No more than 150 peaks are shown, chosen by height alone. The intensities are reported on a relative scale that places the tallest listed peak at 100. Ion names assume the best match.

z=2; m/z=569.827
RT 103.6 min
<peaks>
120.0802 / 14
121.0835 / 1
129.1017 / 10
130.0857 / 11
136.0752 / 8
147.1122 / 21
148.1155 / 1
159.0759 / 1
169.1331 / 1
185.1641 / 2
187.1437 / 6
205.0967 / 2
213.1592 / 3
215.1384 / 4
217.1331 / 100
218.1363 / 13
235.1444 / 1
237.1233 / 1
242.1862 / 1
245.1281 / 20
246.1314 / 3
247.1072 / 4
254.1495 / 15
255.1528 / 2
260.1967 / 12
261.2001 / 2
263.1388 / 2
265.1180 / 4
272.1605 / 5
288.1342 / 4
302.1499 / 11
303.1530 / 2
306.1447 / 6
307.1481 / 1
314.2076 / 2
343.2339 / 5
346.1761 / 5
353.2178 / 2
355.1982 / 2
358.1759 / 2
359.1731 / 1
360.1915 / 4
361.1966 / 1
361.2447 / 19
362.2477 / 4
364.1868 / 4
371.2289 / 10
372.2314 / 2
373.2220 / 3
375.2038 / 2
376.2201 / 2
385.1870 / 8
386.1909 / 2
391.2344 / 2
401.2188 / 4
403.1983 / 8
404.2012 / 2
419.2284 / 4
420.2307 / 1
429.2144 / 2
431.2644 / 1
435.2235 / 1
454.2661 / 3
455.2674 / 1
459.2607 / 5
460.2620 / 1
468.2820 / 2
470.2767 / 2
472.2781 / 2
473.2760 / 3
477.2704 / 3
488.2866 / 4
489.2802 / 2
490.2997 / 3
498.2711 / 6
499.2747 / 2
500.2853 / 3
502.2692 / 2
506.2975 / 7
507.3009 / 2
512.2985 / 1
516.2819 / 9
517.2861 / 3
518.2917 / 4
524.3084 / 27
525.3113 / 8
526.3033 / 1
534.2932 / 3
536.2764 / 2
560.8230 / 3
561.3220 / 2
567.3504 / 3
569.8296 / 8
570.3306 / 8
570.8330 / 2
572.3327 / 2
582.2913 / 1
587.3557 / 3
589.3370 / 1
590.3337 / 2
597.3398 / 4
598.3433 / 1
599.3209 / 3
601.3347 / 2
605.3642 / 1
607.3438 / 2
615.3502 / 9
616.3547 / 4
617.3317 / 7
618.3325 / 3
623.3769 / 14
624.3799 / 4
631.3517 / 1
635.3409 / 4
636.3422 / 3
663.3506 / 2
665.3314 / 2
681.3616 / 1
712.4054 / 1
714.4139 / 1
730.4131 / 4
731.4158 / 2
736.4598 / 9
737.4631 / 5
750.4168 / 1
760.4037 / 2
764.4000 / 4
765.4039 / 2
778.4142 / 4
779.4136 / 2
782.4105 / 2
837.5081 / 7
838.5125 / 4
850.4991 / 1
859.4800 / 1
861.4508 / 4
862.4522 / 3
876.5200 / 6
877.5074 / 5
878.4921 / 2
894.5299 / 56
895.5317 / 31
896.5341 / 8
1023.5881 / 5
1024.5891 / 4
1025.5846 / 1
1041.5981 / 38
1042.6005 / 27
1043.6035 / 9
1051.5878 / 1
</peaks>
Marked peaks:
* 147.1122 = y1
* 260.1967 = y2
* 361.2447 = y3
* 524.3084 = y4
* 623.3769 = y5
* 736.4598 = y6
* 837.5081 = y7
* 894.5299 = y8
* 1041.5981 = y9
* 245.1281 = b2
* 302.1499 = b3
* 403.1983 = b4
* 516.2819 = b5
* 615.3502 = b6
* 778.4142 = b7
* 129.1017 = y1-H2O
* 130.0857 = y1-NH3
* 242.1862 = y2-H2O
* 343.2339 = y3-H2O
* 506.2975 = y4-H2O
* 605.3642 = y5-H2O
* 876.5200 = y8-H2O
* 877.5074 = y8-NH3
* 1023.5881 = y9-H2O
* 512.2985 = y9-H2O^2+
* 385.1870 = b4-H2O
* 498.2711 = b5-H2O
* 597.3398 = b6-H2O
* 760.4037 = b7-H2O
* 861.4508 = b8-H2O
* 217.1331 = a2
* 375.2038 = a4
* 488.2866 = a5
* 587.3557 = a6
* 750.4168 = a7
* 560.8230 = prec-H2O^2+
* 569.8296 = prec^2+
* 159.0759 = GT internal
* 185.1641 = LV-CO internal
* 187.1437 = TL-CO internal
* 205.0967 = FG internal
* 213.1592 = LV internal
* 215.1384 = TL internal
* 235.1444 = VY-CO internal
* 237.1233 = YT-CO internal
* 247.1072 = YT-H2O internal
* 254.1495 = GTL-H2O internal
* 263.1388 = VY internal
* 265.1180 = YT internal
* 272.1605 = GTL internal
* 288.1342 = FGT-H2O internal
* 306.1447 = FGT internal
* 314.2076 = TLV internal
* 346.1761 = VYT-H2O internal
* 364.1868 = VYT internal
* 371.2289 = GTLV internal
* 376.2201 = LVY internal
* 419.2284 = FGTL internal
* 477.2704 = TLVY internal
* 120.0802 = Imm-F
* 136.0752 = Imm-Y
* 121.0835 = Imm-F isotope
* 148.1155 = y1 isotope
* 218.1363 = a2 isotope
* 246.1314 = b2 isotope
* 255.1528 = GTL-H2O internal isotope
* 261.2001 = y2 isotope
* 303.1530 = b3 isotope
* 307.1481 = FGT internal isotope
* 362.2477 = y3 isotope
* 372.2314 = GTLV internal isotope
* 386.1909 = b4-H2O isotope
* 404.2012 = b4 isotope
* 420.2307 = FGTL internal isotope
* 499.2747 = b5-H2O isotope
* 507.3009 = y4-H2O isotope
* 517.2861 = b5 isotope
* 525.3113 = y4 isotope
* 561.3220 = prec-H2O^2+ isotope
* 570.3306 = prec^2+ isotope
* 570.8330 = prec^2+ 2nd isotope
* 598.3433 = b6-H2O isotope
* 616.3547 = b6 isotope
* 624.3799 = y5 isotope
* 737.4631 = y6 isotope
* 779.4136 = b7 isotope
* 838.5125 = y7 isotope
* 862.4522 = b8-H2O isotope
* 895.5317 = y8 isotope
* 896.5341 = y8 2nd isotope
* 1024.5891 = y9-H2O isotope
* 1025.5846 = y9-H2O 2nd isotope
* 1042.6005 = y9 isotope
* 1043.6035 = y9 2nd isotope
What it could be:
- PFGTLVYTIK | 99%
Mods: none | Calculated mass: 1137.6434 Da | Matched intensity: 86% | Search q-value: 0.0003 | Protein: Metalloproteinase inhibitor 3 (TIMP3, P35625) | Organism: Homo sapiens | Stretches of unproven order: none

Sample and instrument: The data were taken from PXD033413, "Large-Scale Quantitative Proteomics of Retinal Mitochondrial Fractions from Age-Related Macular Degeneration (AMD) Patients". Sample species: Homo sapiens. Recorded for this sample: material: retinal pigment epithelium, organelle-enriched fraction; clinical group: early AMD (Minnesota Grading System stage 2). Digestion: trypsin. The instrument was Orbitrap Fusion Lumos.